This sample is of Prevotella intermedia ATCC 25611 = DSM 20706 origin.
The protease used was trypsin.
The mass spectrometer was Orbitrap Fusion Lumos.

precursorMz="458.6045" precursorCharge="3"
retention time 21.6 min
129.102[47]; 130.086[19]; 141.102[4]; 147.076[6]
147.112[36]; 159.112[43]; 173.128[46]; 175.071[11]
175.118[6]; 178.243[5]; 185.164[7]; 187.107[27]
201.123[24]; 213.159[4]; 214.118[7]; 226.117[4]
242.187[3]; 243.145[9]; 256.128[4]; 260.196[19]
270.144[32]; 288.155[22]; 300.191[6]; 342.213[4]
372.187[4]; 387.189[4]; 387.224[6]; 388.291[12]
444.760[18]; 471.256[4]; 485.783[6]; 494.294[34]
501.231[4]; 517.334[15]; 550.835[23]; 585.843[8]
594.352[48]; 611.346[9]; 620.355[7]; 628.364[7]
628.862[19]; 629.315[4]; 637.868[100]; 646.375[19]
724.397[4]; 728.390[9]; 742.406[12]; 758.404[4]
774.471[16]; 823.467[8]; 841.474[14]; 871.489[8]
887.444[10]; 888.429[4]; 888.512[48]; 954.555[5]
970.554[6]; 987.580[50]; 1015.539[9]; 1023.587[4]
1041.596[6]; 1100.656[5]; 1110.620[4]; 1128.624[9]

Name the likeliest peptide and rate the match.
VSSIVNKEEKIK
How sure: 0.99
Other contenders: none

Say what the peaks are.
147.11 y1
260.20 y2
388.29 y3
517.33 y4
646.38 y5
774.47 y6
888.51 y7
444.76 y7++
987.58 y8
494.29 y8++
1100.66 y9
550.84 y9++
594.35 y10++
637.87 y11++
187.11 b2
387.22 b4
129.10 y1-H2O
130.09 y1-NH3
242.19 y2-H2O
628.36 y5-H2O
871.49 y7-NH3
970.55 y8-NH3
485.78 y8-NH3++
585.84 y10-NH3++
628.86 y11-H2O++
256.13 b3-H2O
159.11 a2
147.08 int(SS-CO)
173.13 int(SI-CO)
175.07 int(SS)
185.16 int(IV-CO)
201.12 int(SI)
213.16 int(IV)
214.12 int(VN)
243.15 int(NK)
270.14 int(SSI-H2O)
288.16 int(SSI)
300.19 int(SIV)
342.21 int(VNK)
372.19 int(NKE)
387.19 int(KEE)
471.26 int(VNKE)
501.23 int(NKEE)

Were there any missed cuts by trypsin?
The chain stayed uncut after K7 and K10, which makes 2.